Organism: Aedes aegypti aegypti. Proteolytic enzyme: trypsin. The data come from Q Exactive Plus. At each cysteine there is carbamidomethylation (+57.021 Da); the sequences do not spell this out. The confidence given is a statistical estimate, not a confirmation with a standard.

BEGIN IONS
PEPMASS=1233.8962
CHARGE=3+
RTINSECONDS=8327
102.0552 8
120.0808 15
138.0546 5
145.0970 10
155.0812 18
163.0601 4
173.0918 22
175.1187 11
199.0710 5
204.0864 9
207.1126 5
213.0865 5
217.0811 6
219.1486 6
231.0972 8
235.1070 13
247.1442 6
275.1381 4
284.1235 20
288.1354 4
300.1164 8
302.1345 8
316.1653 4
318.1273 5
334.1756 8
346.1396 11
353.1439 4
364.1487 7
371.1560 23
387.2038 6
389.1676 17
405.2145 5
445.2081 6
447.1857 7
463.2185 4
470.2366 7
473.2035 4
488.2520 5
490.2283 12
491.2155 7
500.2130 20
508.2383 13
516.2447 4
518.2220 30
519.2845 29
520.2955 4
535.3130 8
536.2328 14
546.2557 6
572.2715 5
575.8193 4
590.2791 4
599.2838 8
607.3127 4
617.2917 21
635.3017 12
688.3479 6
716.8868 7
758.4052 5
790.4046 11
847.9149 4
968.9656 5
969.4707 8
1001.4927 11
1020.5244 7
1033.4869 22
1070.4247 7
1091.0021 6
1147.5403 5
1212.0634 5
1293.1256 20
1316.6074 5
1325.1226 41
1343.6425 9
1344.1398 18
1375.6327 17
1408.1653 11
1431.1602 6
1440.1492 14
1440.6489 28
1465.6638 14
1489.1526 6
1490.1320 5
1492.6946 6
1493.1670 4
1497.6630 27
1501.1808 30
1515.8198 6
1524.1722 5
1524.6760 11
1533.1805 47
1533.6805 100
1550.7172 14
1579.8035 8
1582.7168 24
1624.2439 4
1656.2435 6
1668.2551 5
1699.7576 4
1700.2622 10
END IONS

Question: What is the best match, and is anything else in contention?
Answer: {"ATESFVADETPEEIDENQDM(ox)GPQLPIYEGFRR": 0.99}

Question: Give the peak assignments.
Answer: 175.1187 (y(1) +R), 535.3130 (y(4) +GFR), 519.2845 (y(8)++), 575.8193 (y(9)++ +L), 716.8868 (y(12)++ +GPQ), 1579.8035 (y(13) +M(ox)), 790.4046 (y(13)++), 847.9149 (y(14)++ +D), 968.9656 (y(16)++ +NQ), 1033.4869 (y(17)++ +E), 1091.0021 (y(18)++ +D), 1147.5403 (y(19)++ +I), 1212.0634 (y(20)++ +E), 1325.1226 (y(22)++ +PE), 1375.6327 (y(23)++ +T), 1440.1492 (y(24)++ +E), 1497.6630 (y(25)++ +D), 1533.1805 (y(26)++ +A), 1582.7168 (y(27)++ +V), 1656.2435 (y(28)++ +F), 1699.7576 (y(29)++ +S), 173.0918 (b(2) +AT), 302.1345 (b(3) +E), 389.1676 (b(4) +S), 536.2328 (b(5) +F), 635.3017 (b(6) +V), 1020.5244 (y(8)-NH3), 758.4052 (y(13)-CH4SO++), 1001.4927 (y(17)-CH4SO++), 1316.6074 (y(22)-NH3++), 1343.6425 (y(23)-CH4SO++), 1408.1653 (y(24)-CH4SO++), 1431.1602 (y(24)-H2O++), 1465.6638 (y(25)-CH4SO++), 1489.1526 (y(25)-NH3++), 1501.1808 (y(26)-CH4SO++), 1524.1722 (y(26)-H2O++), 1524.6760 (y(26)-NH3++), 1550.7172 (y(27)-CH4SO++), 155.0812 (b(2)-H2O), 284.1235 (b(3)-H2O), 371.1560 (b(4)-H2O), 518.2220 (b(5)-H2O), 617.2917 (b(6)-H2O), 145.0970 (a(2)), 508.2383 (a(5)), 199.0710 (ES-H2O internal), 207.1126 (SF-CO internal), 213.0865 (TE-H2O internal), 217.0811 (ES internal), 219.1486 (FV-CO internal), 231.0972 (TE internal), 235.1070 (SF internal), 247.1442 (FV internal), 300.1164 (TES-H2O internal), 316.1653 (SFV-H2O internal), 318.1273 (TES internal), 334.1756 (SFV internal), 346.1396 (ESF-H2O internal), 364.1487 (ESF internal), 405.2145 (SFVA internal), 463.2185 (ESFV internal), 102.0552 (imm. E), 120.0808 (imm. F), 969.4707 (y(16)++ M+1), 1344.1398 (y(23)-CH4SO++ M+1), 1440.6489 (y(24)++ M+1), 1533.6805 (y(26)++ M+1), 1700.2622 (y(29)++ M+1)

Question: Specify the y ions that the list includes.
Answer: y1, y4, y8, y9, y12, y13, y14, y16, y17, y18, y19, y20, y22, y23, y24, y25, y26, y27, y28 and y29.

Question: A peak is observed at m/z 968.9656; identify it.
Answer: Identity of m/z 968.9656: y(16)++ - the last 16 residues (NQDMGPQLPIYEGFRR), charge 2+.

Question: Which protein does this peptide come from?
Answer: AAEL015289-PA (AaeL_AAEL015289, Q16EB2), residues 467 to 498; the same sequence is also encoded elsewhere (other genes: 1).